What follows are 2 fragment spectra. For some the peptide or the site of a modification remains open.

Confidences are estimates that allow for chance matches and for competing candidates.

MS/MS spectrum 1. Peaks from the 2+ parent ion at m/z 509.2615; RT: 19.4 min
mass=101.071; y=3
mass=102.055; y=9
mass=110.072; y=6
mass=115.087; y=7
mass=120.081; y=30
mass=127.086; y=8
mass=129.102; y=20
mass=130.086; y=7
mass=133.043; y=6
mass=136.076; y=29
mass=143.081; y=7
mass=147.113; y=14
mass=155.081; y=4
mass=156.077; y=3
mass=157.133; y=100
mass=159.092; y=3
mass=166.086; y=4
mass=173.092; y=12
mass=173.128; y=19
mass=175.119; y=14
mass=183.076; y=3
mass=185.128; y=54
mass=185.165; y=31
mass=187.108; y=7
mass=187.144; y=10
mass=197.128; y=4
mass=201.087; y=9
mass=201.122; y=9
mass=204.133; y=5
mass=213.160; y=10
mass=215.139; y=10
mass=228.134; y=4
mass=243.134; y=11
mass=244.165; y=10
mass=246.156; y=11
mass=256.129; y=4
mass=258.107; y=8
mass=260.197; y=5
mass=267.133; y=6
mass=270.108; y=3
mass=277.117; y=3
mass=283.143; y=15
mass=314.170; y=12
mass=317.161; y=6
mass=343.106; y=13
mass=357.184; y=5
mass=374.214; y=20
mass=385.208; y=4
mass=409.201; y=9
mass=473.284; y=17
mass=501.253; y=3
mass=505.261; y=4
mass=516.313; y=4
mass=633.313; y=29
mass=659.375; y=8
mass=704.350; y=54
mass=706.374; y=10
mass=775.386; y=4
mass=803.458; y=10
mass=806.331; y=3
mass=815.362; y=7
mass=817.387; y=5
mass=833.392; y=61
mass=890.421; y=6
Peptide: ALEAC[Carbamidomethyl]VQAR [confident]
Elemental formula: C41H72N14O14S
Theoretical neutral mass: 1016.5073 Da
Mass error: +1.1 ppm
Protein: Ribulose bisphosphate carboxylase large chain (rbcL, O03042)
Neutral mass: 1016.508 Da
Termini: one end was not made by the enzyme
Annotated peaks: imm. Q at 101.071, imm. E at 102.055, imm. C(cam) at 133.043, a2 at 157.133, int(EA-CO) at 173.092, y1 at 175.119, int(EA-H2O) at 183.076, b2 at 185.128, int(EA) at 201.087, int(LE-CO) at 215.139, int(VQ) at 228.134, int(LE) at 243.134, y2 at 246.156, b3 at 314.170, y5++ at 317.161, y3-NH3 at 357.184, y3 at 374.214, b4 at 385.208, y4 at 473.284, y5 at 633.313, y6 at 704.350, y7 at 833.392

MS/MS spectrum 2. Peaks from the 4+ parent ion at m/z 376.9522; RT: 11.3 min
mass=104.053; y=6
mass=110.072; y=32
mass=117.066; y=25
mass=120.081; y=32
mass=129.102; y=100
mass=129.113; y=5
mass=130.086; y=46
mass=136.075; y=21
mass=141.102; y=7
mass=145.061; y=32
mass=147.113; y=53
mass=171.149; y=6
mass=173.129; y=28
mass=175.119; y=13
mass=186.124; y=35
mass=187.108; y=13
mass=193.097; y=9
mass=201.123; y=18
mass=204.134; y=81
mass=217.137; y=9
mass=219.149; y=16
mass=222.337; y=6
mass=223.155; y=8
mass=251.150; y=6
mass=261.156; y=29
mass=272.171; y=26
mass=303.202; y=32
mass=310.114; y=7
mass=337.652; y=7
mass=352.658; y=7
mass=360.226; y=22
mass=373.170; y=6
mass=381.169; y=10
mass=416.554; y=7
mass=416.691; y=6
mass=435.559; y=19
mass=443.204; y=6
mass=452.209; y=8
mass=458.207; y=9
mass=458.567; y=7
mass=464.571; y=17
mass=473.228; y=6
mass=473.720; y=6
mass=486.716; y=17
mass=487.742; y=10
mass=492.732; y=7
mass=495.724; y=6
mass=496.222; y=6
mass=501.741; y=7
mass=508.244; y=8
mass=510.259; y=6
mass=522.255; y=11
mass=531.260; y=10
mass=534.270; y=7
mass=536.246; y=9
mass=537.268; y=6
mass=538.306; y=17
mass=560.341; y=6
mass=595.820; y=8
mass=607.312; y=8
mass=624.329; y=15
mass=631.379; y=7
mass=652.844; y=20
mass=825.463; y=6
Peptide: LSGGDHIH[Carbamidomethyl]AGTVVGK [likely] / LSGGDH[Carbamidomethyl]IHAGTVVGK [unlikely]
These differ only in where the modification sits.
Protein: Ribulose bisphosphate carboxylase large chain (rbcL, O03042)
Neutral mass: 1503.780 Da
Annotated peaks (top candidate): imm. H at 110.072, int(SG-CO) at 117.066, y1-H2O at 129.102, y1-NH3 at 130.086, int(SG) at 145.061, y1 at 147.113, a2 at 173.129, y2-H2O at 186.124, y2-NH3 at 187.108, b2 at 201.123, y2 at 204.134, int(HI-CO) at 223.155, int(HI) at 251.150, y3 at 303.202, int(GDH) at 310.114, y12+++ at 416.554, y13+++ at 435.559, y14+++ at 464.571, b9++ at 473.228, b10-H2O++ at 492.732, b10++ at 501.741, y10++ at 538.306, y6 at 560.341, y11++ at 595.820, y12++ at 624.329, y7 at 631.379, y13++ at 652.844, y8 at 825.463

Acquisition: The origin of the sample is Arabidopsis thaliana. Experimental condition: material: anthers; time: flower stage 12-15; genotype: QQS overexpression (35S:QQS-Flag); extract: anti-FLAG immunoprecipitation. Protein cleavage by trypsin. For these measurements the instrument was LTQ and fragmentation was done by HCD.